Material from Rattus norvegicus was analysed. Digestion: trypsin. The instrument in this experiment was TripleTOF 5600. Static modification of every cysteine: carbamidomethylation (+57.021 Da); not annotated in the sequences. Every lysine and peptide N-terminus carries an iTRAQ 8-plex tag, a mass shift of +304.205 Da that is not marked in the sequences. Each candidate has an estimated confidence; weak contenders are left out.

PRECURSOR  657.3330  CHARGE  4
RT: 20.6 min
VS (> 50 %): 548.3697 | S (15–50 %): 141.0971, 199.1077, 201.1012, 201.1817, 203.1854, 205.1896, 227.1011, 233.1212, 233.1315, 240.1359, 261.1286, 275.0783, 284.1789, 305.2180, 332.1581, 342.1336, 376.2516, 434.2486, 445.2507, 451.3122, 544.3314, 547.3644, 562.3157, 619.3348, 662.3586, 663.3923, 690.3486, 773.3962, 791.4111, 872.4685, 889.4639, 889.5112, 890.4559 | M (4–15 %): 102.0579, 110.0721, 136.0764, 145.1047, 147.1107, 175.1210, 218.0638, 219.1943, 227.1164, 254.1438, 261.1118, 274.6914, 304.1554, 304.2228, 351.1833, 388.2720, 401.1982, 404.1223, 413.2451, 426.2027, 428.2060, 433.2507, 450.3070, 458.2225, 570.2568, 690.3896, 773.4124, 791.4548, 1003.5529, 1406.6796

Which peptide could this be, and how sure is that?
EQGATVLCGGEPYAPEDPK - high

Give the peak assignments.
{"136.0764": "imm Y", "274.6914": "y2++", "275.0783": "internal-CGG", "332.1581": "internal-PYA", "404.1223": "internal-CGGE", "434.2486": "b1", "445.2507": "y5++", "451.3122": "y1", "548.3697": "y2", "562.3157": "b2", "619.3348": "b3", "663.3923": "y3", "773.4124": "b5-H2O", "791.4111": "b5", "872.4685": "b6-H2O", "1003.5529": "b7", "1406.6796": "b11"}

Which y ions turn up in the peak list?
y1, y2, y3 and y5.

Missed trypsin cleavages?
None.